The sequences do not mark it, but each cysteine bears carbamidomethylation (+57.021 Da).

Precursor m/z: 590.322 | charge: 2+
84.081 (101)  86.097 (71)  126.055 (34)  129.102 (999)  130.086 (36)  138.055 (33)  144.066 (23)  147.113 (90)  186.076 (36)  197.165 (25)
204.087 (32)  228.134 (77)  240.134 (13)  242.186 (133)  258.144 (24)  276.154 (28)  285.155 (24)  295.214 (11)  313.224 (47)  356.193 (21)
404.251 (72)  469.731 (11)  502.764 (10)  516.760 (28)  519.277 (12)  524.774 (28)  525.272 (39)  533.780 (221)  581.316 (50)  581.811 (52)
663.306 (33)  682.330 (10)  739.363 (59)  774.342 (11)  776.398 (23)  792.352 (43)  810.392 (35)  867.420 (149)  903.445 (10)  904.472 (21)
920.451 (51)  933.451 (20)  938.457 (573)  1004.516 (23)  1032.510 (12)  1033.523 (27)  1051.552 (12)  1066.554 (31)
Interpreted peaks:
147.113 y1+
276.154 y2+
404.251 y3+
519.277 y4+
739.363 y6+
810.392 y7+
867.420 y8+
938.457 y9+
469.731 y9++
1066.554 y10+
533.780 y10++
242.186 b2+
313.224 b3+
776.398 b8+
1033.523 b10+
129.102 y1-H2O+
130.086 y1-NH3+
258.144 y2-H2O+
920.451 y9-H2O+
524.774 y10-H2O++
525.272 y10-NH3++
295.214 b3-H2O+
581.316 precursor-H2O++
581.811 precursor-NH3++
84.081 imm. K-NH3
86.097 imm. L/I
Assignment: IKAGAGYDKEK (prob. 99%)
Modifications: none | Chemical formula: C52H86N14O17 | Theoretical neutral mass: 1178.6295 Da | Bond coverage: 9 of 10 | Protein: Apolipophorins (100120378, A0A7M7G5E8) | Species: Nasonia vitripennis

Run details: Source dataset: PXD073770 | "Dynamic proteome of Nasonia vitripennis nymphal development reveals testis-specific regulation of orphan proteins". Taxonomy: Nasonia vitripennis. Protease: trypsin. The measurements were made on Q Exactive HF.